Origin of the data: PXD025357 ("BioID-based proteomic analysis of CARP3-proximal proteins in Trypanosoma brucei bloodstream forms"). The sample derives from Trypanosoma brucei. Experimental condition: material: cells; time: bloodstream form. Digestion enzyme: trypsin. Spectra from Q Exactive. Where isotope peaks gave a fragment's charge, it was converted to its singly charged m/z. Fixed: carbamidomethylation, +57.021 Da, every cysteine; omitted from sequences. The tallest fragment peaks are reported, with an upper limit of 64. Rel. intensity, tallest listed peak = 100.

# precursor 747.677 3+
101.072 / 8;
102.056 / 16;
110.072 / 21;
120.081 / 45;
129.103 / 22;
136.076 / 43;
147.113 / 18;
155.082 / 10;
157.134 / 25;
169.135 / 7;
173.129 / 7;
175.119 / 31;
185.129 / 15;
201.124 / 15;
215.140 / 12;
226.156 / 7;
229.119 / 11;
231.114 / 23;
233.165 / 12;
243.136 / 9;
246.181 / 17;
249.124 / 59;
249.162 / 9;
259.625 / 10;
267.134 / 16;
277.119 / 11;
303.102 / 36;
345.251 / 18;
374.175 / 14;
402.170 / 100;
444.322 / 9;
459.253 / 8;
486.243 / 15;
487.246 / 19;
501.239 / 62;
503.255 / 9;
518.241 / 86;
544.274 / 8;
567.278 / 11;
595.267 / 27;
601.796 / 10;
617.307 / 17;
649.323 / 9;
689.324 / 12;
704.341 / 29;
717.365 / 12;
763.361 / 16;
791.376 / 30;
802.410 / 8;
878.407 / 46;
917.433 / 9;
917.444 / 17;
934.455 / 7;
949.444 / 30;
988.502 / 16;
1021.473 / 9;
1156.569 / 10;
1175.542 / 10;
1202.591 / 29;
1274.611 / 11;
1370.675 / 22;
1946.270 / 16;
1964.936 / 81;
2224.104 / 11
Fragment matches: 175.119 (y1 +R), 518.241 (y4 +PMD), 259.625 (y4(2+)), 617.307 (y5 +V), 704.341 (y6 +S), 791.376 (y7 +S), 878.407 (y8 +S), 949.444 (y9 +A), 1202.591 (y12 +PGV), 601.796 (y12(2+)), 1370.675 (y14 +PA), 934.455 (y18(2+)), 1964.936 (y19 +P), 277.119 (b2 +EF), 374.175 (b3 +P), 1175.542 (b11-18), 1274.611 (b12-18), 102.056 (a1), 249.124 (a2), 155.082 (internal PG), 595.267 (internal PSCLH), 110.072 (H immonium), 120.081 (F immonium)
Top hit: EFPSCLHPAPGVASSSVPMDR
Assignment confidence: 0.90
Mods: only the fixed ones | Monoisotopic mass: 2240.0354 Da | Bond coverage: 11 of 20 | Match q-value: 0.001 | Protein: Flagellar attachment zone protein 1 conserved domain-containing protein (1F7.250, Q586D0) | Species: Trypanosoma brucei